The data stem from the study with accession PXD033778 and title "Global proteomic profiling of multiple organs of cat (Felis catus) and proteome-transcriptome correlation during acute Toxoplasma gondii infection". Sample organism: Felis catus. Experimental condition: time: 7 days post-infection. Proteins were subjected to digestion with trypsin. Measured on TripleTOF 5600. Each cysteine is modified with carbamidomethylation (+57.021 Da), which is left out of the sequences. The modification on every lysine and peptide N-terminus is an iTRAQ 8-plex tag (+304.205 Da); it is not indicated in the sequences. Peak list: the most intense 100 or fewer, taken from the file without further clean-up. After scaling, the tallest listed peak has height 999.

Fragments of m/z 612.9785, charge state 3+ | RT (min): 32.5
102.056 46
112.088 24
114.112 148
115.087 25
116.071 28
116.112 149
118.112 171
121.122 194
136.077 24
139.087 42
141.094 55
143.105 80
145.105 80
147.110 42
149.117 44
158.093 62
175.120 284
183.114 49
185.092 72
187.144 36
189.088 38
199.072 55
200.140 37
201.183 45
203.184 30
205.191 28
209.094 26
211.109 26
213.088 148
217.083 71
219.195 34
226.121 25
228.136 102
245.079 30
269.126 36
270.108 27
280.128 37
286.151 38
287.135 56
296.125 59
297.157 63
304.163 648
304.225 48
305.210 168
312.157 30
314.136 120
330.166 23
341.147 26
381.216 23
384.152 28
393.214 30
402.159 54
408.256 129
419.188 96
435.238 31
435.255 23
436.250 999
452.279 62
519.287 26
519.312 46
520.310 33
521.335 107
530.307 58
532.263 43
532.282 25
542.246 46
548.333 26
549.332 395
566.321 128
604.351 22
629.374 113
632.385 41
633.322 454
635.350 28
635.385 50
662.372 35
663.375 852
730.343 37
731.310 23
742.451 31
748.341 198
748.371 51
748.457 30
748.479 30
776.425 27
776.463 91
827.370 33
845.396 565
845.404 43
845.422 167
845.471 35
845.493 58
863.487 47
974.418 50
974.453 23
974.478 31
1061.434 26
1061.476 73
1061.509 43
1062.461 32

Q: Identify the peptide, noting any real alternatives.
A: MINLSEPDTIDER [0.99]

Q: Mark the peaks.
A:
102.056	E immonium
112.088	R-NH3 immonium
114.112	reporter
116.112	reporter
118.112	reporter
121.122	reporter
158.093	y1-NH3
175.120	y1
185.092	PD-CO internal
189.088	SE-CO internal
199.072	SE-H2O internal
200.140	IN-CO internal
213.088	PD internal
217.083	SE internal
228.136	IN internal
286.151	y2-H2O
287.135	y2-NH3
296.125	SEP-H2O internal
304.163	y2
305.210	intact tag
312.157	LSE-H2O internal
314.136	SEP internal
330.166	LSE internal
402.159	y3-NH3
408.256	a1
419.188	y3
436.250	b1
521.335	a2
532.263	y4
542.246	PDTID internal
549.332	b2
633.322	y5
635.385	a3
663.375	b3
730.343	y6-H2O
731.310	y6-NH3
748.341	y6
776.463	b4
845.396	y7
845.493	b5-H2O
863.487	b5
974.453	y8
1061.476	y9

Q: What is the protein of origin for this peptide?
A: Plastin 1 (PLS1, A0ABI7YV17), residues 261 to 273.

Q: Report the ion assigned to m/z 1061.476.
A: Identity of m/z 1061.476: y9 - the last 9 residues (SEPDTIDER), charge 1+.